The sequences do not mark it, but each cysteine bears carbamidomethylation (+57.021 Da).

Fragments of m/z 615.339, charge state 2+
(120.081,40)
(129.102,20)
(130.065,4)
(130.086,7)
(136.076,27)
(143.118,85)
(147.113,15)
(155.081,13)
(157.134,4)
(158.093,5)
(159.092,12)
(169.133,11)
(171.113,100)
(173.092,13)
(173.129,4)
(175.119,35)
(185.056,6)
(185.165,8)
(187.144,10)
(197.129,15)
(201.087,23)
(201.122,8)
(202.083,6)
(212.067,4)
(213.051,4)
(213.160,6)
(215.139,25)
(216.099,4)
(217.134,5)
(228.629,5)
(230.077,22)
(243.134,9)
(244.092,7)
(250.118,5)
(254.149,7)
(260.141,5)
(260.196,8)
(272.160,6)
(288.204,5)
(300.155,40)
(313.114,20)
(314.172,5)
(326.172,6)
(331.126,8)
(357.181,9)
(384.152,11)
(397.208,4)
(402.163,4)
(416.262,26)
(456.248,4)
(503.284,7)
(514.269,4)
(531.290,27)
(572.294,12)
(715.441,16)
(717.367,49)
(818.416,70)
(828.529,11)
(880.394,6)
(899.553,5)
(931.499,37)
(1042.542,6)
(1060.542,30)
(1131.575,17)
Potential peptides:
1. DNTAIVLNELK: 90%
Intensity explained: 16%
Bonds covered: 7 of 10
Order not shown by the fragments: D1-N2, V6-L7, N8-E9
Explained peaks: 230.077 b(2)+; 129.102 y(1)-H2O+; 313.114 b(3)-H2O+; 715.441 y(6)+; 147.113 y(1)+; 828.529 y(7)+; 384.152 b(4)-H2O+; 260.196 y(2)+; 331.126 b(3)+; 130.086 y(1)-NH3+; 503.284 y(4)+; 202.083 a(2)+; 899.553 y(8)+; 212.067 b(2)-H2O+; 402.163 b(4)+; 213.051 b(2)-NH3+

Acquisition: Digestion of the proteins employed trypsin. For these measurements the instrument was Q Exactive HF and fragmentation was done by HCD.